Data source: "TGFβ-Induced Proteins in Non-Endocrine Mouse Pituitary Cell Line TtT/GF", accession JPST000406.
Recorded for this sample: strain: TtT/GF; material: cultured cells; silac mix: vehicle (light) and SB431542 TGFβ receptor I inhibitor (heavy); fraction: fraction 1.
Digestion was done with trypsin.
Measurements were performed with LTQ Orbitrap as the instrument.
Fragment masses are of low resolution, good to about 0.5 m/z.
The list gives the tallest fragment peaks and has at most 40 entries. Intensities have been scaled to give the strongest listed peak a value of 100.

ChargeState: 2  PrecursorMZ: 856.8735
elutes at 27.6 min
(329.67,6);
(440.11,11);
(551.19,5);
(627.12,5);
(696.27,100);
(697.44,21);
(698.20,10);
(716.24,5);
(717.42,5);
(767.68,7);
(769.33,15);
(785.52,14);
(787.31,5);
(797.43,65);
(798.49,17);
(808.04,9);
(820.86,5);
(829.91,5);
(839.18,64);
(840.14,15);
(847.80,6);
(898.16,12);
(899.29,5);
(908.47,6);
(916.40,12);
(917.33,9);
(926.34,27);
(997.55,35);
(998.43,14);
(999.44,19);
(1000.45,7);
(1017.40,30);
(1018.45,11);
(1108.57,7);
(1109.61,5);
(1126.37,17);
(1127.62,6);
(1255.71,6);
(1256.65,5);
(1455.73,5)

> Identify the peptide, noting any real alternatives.
#1 EQEAEEAETPSTEEK(+6.02): 0.99

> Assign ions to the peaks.
440.11: b4-18 | 696.27: y6 | 697.44: y6 isotope | 716.24: b6 | 769.33: b7-18 | 787.31: b7 | 797.43: y7 | 798.49: y7 isotope | 847.80: precursor-18^2+ | 898.16: b8-18 | 908.47: y8-18 | 916.40: b8 | 917.33: b8 isotope | 926.34: y8 | 997.55: y9 | 998.43: y9 isotope | 999.44: b9-18 | 1017.40: b9 | 1018.45: b9 isotope | 1108.57: y10-18 | 1126.37: y10 | 1255.71: y11 | 1256.65: y11 isotope | 1455.73: y13

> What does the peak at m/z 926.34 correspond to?
mz=926.34; ion=y8; description=the last 8 residues (ETPSTEEK), charge 1+

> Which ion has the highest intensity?
m/z 696.27 is identified as y6, representing the last 6 residues (PSTEEK), charge 1+.

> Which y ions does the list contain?
y6, y7, y8, y9, y10, y11 and y13.

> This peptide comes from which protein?
m7GpppX diphosphatase (Dcps, Q9DAR7), residues 13 to 27.